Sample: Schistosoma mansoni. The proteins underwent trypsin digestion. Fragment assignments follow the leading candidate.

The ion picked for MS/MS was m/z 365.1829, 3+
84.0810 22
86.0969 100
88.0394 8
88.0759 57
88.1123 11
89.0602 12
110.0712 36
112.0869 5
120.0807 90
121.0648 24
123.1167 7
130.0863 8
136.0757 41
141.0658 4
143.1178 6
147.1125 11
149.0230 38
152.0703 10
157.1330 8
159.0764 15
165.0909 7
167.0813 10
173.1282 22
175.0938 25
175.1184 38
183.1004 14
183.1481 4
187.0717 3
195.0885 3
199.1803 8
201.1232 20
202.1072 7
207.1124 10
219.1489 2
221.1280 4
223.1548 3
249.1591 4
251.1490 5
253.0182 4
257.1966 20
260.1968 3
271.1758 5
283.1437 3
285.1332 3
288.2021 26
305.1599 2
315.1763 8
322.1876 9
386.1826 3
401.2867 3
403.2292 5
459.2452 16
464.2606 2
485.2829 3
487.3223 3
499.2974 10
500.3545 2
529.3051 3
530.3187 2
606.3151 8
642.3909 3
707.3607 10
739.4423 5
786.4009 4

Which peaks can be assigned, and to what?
[(175.1184, "y_1"), (322.1876, "y_2"), (459.2452, "y_3"), (606.3151, "y_4"), (707.3607, "y_5"), (187.0717, "b_2"), (305.1599, "y_2-NH3"), (88.0394, "a_1"), (159.0764, "a_2"), (386.1826, "internal-TFH"), (110.0712, "imm. H"), (112.0869, "imm. R-NH3"), (120.0807, "imm. F")]

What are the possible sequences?
#1 DATVTFHFR (90%)

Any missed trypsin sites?
Missed cleavages: none.

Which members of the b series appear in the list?
b2.

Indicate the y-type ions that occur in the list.
y1, y2, y3, y4 and y5.